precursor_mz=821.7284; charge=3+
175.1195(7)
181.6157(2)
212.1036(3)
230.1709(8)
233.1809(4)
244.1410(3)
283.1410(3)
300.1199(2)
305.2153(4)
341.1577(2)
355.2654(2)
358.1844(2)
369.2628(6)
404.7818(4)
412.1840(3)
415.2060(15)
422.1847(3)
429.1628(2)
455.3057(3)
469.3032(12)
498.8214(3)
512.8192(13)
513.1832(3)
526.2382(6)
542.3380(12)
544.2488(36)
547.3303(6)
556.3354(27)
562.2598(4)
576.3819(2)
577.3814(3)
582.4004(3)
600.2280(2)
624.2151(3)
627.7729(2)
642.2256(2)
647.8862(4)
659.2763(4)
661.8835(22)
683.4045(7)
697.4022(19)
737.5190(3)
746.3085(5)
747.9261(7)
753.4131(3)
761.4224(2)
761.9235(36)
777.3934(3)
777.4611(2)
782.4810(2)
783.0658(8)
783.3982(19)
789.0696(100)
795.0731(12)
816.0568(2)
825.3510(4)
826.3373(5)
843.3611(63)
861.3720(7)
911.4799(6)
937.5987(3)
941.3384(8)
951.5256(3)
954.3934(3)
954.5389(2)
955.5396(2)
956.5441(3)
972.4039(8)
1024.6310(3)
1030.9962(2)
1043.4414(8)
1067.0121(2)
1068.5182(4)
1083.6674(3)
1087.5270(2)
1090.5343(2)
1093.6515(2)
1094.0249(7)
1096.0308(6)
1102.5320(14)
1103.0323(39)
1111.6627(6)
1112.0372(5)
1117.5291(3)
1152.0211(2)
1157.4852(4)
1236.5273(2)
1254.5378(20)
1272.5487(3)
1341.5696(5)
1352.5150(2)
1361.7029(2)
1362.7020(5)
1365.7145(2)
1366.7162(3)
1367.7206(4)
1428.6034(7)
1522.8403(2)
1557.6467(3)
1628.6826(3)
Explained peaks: 175.1195 (y1), 212.1036 (int(PN)), 244.1410 (y2-H3PO4), 283.1410 (int(PNA)), 300.1199 (int(PSD)), 305.2153 (tag ion), 358.1844 (y3-H3PO4), 369.2628 (b1^2), 404.7818 (b2^2), 412.1840 (int(PNAE)), 415.2060 (y4-H3PO4), 422.1847 (y8-H3PO4^2), 429.1628 (int(EPSD)), 469.3032 (b3^2), 512.8192 (b4^2), 513.1832 (y4), 544.2488 (y5-H3PO4), 547.3303 (b5-H2O^2), 556.3354 (b5^2), 600.2280 (int(PSDEGN)), 624.2151 (y5-H2O), 627.7729 (y12-H3PO4^2), 642.2256 (y5), 659.2763 (y6-H3PO4), 661.8835 (b7^2), 697.4022 (b8^2), 737.5190 (b1), 746.3085 (y7-H3PO4), 753.4131 (b9-NH3^2), 761.9235 (b9^2), 789.0696 (precursor-H3PO4^3), 816.0568 (precursor-NH3^3), 843.3611 (y8-H3PO4), 911.4799 (b12^2), 937.5987 (b3), 941.3384 (y8), 972.4039 (y9-H3PO4), 1024.6310 (b4), 1043.4414 (y10-H3PO4), 1083.6674 (a5), 1093.6515 (b5-H2O), 1111.6627 (b5), 1157.4852 (y11-H3PO4), 1254.5378 (y12-H3PO4), 1341.5696 (y13-H3PO4), 1352.5150 (y12), 1428.6034 (y14-H3PO4), 1522.8403 (b9), 1557.6467 (y15-H3PO4), 1628.6826 (y16-H3PO4)
Shortlist:
1) [TMTpro]-K[TMTpro]AESSPNAEPSDEGNS[Phospho]R 0.99
Calculated monoisotopic mass: 2462.1572 Da; Precursor mass error: +2.5 ppm; Intensity explained: 67%; Bond coverage: 11 of 16; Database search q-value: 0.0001; Observed mass: 2462.163 Da

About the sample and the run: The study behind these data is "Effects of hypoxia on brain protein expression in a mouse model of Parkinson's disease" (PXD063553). Species of origin: Mus musculus. Substantia nigra lysed in urea/SDS EPPS buffer, reduced, alkylated, SP3 cleanup, Lys-C/trypsin digestion, TMTpro labelling and pooling; Fe-NTA phosphopeptide enrichment, flow-through for total proteome with basic reversed-phase fractionation; Orbitrap Fusion Lumos/Eclipse LC-MS/MS. Proteolysis: trypsin. Fragment ions were generated by HCD.